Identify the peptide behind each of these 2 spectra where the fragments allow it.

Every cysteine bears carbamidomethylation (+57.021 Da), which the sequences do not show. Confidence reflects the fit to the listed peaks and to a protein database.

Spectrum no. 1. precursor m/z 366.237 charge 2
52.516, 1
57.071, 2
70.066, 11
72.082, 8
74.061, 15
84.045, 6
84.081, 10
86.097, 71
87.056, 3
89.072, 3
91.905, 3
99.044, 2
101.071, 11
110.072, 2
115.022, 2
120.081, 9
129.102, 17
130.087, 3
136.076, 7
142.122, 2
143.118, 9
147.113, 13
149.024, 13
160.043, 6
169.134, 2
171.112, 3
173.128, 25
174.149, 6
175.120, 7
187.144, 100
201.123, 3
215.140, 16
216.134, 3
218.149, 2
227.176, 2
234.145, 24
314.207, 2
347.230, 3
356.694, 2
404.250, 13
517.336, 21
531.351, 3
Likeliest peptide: TLLGLSK
Confidence in the match: 85%
Competing matches: anything else (confidence 15%)
Assigned peaks:
a1 74.061
imm K-NH3 84.081
imm L/I 86.097
y1-H2O 129.102
y1-NH3 130.087
internal LG-CO 143.118
y1 147.113
internal LG 171.112
internal LS-CO 173.128
a2 187.144
internal LS 201.123
b2 215.140
y2-H2O 216.134
internal LL 227.176
y2 234.145
y3 347.230
y4 404.250
y5 517.336

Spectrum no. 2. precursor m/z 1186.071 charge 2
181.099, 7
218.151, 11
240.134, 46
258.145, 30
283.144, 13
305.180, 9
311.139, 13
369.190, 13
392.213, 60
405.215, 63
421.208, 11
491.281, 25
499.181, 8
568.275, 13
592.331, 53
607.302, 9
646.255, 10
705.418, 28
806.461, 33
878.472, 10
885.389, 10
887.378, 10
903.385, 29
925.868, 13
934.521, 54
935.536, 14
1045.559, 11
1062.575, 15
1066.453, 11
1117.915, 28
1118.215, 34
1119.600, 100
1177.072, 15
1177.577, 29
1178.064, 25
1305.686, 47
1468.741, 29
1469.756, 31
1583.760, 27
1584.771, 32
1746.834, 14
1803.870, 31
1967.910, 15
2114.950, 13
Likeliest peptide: no confident match

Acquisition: Sampled organism(s): Homo sapiens. Sample conditions: strain: HEK293T; material: cells; treatment: paclitaxel (mitotic arrest); time: mitosis; medium: DMEM with 10% fetal bovine serum; extract: anti-FLAG immunoprecipitation, in-gel digest. The digesting enzyme was trypsin. The instrument was Q Exactive HF, and the fragmentation method was HCD.